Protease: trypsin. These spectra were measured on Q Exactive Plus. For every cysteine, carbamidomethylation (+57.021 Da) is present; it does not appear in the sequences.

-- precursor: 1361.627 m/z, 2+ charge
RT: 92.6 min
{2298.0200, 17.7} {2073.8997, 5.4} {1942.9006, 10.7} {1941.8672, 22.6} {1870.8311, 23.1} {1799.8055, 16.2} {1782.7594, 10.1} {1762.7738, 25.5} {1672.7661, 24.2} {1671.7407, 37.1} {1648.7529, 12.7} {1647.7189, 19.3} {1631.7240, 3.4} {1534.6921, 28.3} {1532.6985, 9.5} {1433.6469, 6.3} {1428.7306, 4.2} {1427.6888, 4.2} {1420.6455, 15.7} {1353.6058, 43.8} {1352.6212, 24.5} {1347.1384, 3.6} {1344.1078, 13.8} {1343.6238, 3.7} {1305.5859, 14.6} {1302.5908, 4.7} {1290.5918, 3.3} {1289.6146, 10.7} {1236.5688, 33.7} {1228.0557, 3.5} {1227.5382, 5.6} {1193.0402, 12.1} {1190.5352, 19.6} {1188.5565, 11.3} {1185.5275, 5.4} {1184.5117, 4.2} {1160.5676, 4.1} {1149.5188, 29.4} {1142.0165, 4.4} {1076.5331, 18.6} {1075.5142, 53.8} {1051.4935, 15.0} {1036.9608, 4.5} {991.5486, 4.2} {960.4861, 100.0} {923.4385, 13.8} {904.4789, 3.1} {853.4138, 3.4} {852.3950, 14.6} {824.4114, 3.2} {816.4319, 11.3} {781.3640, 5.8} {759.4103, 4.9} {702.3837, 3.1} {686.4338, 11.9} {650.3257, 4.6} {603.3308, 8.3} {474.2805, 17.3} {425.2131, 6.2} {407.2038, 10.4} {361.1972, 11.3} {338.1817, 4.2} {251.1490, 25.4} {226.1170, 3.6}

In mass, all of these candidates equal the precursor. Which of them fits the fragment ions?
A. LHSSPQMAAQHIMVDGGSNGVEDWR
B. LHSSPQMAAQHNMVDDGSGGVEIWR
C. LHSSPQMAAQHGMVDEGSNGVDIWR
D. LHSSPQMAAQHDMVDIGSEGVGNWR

B (LHSSPQMAAQHNMVDDGSGGVEIWR). Per candidate, the matched b and y ions number 21 for A, 35 for B, 21 for C and 21 for D.

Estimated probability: 0.99
Peak identities: 226.1170 int PQ, 251.1490 b_2, 338.1817 b_3, 361.1972 y_2, 407.2038 b_4-H2O, 425.2131 b_4, 474.2805 y_3, 603.3308 y_4, 650.3257 b_6, 702.3837 y_5, 759.4103 y_6, 781.3640 b_7, 816.4319 y_7, 852.3950 b_8, 923.4385 b_9, 960.4861 y_9, 1036.9608 y_19²⁺, 1051.4935 b_10, 1075.5142 y_10, 1149.5188 y_21²⁺, 1184.5117 y_22-NH3²⁺, 1188.5565 b_11, 1190.5352 y_11, 1193.0402 y_22²⁺, 1227.5382 y_23-H2O²⁺, 1228.0557 y_23-NH3²⁺, 1236.5688 y_23²⁺, 1289.6146 y_12, 1302.5908 b_12, 1352.6212 prec-H2O²⁺, 1420.6455 y_13, 1433.6469 b_13, 1532.6985 b_14, 1534.6921 y_14, 1647.7189 b_15, 1671.7407 y_15, 1762.7738 b_16, 1782.7594 y_16-NH3, 1799.8055 y_16, 1870.8311 y_17, 1941.8672 y_18, 2298.0200 y_21